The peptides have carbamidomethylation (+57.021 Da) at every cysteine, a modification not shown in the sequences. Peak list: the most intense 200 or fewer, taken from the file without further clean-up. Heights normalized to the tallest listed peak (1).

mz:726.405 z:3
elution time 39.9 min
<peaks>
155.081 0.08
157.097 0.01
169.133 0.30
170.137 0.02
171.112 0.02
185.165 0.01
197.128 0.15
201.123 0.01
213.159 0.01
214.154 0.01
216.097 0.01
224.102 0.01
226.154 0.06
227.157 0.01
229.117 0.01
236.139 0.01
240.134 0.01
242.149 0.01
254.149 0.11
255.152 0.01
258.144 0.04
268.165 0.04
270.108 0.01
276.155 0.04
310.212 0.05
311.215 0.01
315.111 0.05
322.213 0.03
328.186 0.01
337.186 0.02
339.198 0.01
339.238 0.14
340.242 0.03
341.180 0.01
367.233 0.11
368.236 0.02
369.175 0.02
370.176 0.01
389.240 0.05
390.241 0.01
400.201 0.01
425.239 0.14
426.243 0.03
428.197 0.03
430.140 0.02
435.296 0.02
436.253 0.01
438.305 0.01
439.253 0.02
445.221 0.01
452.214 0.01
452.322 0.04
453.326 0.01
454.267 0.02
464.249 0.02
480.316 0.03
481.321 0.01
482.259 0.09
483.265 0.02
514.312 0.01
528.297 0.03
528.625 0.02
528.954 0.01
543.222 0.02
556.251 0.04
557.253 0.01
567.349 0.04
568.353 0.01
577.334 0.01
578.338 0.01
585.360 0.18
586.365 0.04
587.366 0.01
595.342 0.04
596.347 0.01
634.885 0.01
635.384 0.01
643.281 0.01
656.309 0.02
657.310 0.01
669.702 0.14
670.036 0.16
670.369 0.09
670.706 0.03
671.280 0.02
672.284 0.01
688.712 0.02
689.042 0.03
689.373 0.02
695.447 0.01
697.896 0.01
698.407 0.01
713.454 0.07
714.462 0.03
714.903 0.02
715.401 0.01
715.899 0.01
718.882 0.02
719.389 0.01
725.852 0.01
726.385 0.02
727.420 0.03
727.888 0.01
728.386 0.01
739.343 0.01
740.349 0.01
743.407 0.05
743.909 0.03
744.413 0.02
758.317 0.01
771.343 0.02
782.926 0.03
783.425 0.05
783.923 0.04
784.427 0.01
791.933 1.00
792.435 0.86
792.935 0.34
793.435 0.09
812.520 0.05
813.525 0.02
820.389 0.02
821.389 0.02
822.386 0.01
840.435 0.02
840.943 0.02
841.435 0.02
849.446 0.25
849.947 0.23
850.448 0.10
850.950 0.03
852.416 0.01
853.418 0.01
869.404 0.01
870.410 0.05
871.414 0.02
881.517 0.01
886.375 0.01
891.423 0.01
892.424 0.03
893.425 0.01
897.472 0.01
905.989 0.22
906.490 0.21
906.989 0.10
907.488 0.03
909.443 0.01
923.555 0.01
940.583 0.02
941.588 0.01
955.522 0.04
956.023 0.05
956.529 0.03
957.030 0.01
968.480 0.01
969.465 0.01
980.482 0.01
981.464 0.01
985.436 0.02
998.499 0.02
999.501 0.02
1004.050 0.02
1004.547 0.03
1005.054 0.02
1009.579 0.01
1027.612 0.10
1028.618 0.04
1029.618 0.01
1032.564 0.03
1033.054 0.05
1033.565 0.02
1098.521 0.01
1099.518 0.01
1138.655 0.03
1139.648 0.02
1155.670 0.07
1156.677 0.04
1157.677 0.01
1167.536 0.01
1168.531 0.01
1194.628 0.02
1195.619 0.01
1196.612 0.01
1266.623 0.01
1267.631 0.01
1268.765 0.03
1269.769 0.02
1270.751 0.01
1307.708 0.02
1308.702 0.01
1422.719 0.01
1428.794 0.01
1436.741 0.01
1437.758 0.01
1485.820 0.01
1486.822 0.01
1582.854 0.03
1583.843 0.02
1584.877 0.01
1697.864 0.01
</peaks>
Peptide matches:
- IGPVLDPGCIQSQVKPVLEK, probability 99%
Elemental formula: C97H165N25O29S | Calculated monoisotopic mass: 2176.1926 Da | Explained intensity: 86% | Protein: Protein phosphatase PP2A regulatory subunit A (NEZAVI_LOCUS15418, A0A9P0HTL4) | Residues: 549-568 | Measured neutral mass: 2176.193 Da | Order taken from the database: P16-V17, E19-K20
Fragment annotation: 276.16: y(2) | 389.24: y(3) | 585.36: y(5) | 713.45: y(6) | 812.52: y(7) | 940.58: y(8) | 1027.61: y(9) | 514.31: y(9)++ | 1155.67: y(10) | 578.34: y(10)++ | 1268.77: y(11) | 634.89: y(11)++ | 1428.79: y(12) | 714.90: y(12)++ | 1485.82: y(13) | 743.41: y(13)++ | 1582.85: y(14) | 791.93: y(14)++ | 849.45: y(15)++ | 905.99: y(16)++ | 955.52: y(17)++ | 1004.05: y(18)++ | 669.70: y(18)+++ | 1032.56: y(19)++ | 688.71: y(19)+++ | 171.11: b(2) | 268.17: b(3) | 367.23: b(4) | 480.32: b(5) | 595.34: b(6) | 909.44: b(9) | 258.14: y(2)-H2O | 567.35: y(5)-H2O | 695.45: y(6)-H2O | 923.56: y(8)-NH3 | 1138.66: y(10)-NH3 | 782.93: y(14)-H2O++ | 783.43: y(14)-NH3++ | 840.44: y(15)-H2O++ | 840.94: y(15)-NH3++ | 897.47: y(16)-NH3++ | 577.33: b(6)-H2O | 339.24: a(4) | 452.32: a(5) | 155.08: internal-GP | 169.13: internal-PV-CO | 185.17: internal-VL-CO | 197.13: internal-PV | 201.12: internal-LD-CO | 213.16: internal-VL | 214.15: internal-IQ-CO | 216.10: internal-QS | 226.15: internal-KP | 229.12: internal-LD | 242.15: internal-IQ | 254.15: internal-GPV | 270.11: internal-DPG | 310.21: internal-PVL | 315.11: internal-PGC | 328.19: internal-VLD | 425.24: internal-PVLD | 428.20: internal-PGCI | 430.14: internal-DPGC | 438.31: internal-KPVL | 439.25: internal-PVLE | 556.25: internal-PGCIQ | 170.14: internal-PV-CO isotope | 227.16: internal-KP isotope | 255.15: internal-GPV isotope | 311.22: internal-PVL isotope | 340.24: a(4) isotope | 368.24: b(4) isotope | 390.24: y(3) isotope | 426.24: internal-PVLD isotope | 453.33: a(5) isotope | 481.32: b(5) isotope | 557.25: internal-PGCIQ isotope | 568.35: y(5)-H2O isotope | 586.37: y(5) isotope | 587.37: y(5) 2nd isotope | 596.35: b(6) isotope | 635.38: y(11)++ isotope | 670.04: y(18)+++ isotope | 670.37: y(18)+++ 2nd isotope | 670.71: y(18)+++ 3rd isotope | 689.04: y(19)+++ isotope | 689.37: y(19)+++ 2nd isotope | 714.46: y(6) isotope | 715.40: y(12)++ isotope | 715.90: y(12)++ 2nd isotope | 743.91: y(13)++ isotope | 744.41: y(13)++ 2nd isotope | 783.92: y(14)-NH3++ isotope | 784.43: y(14)-NH3++ 2nd isotope | 792.44: y(14)++ isotope | 792.94: y(14)++ 2nd isotope | 793.44: y(14)++ 3rd isotope | 813.53: y(7) isotope | 849.95: y(15)++ isotope | 850.45: y(15)++ 2nd isotope | 850.95: y(15)++ 3rd isotope | 906.49: y(16)++ isotope | 906.99: y(16)++ 2nd isotope | 907.49: y(16)++ 3rd isotope | 941.59: y(8) isotope | 956.02: y(17)++ isotope | 956.53: y(17)++ 2nd isotope | 957.03: y(17)++ 3rd isotope | 1004.55: y(18)++ isotope | 1005.05: y(18)++ 2nd isotope | 1028.62: y(9) isotope | 1029.62: y(9) 2nd isotope | 1156.68: y(10) isotope | 1157.68: y(10) 2nd isotope | 1269.77: y(11) isotope | 1486.82: y(13) isotope

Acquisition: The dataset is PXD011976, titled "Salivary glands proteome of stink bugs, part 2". Sample source (organism): Nezara viridula. The sample: material: salivary glands; sex and stage: mature female; extract: soluble protein extract, trypsin digest. Proteins were digested with trypsin. Data acquired on Q Exactive Plus.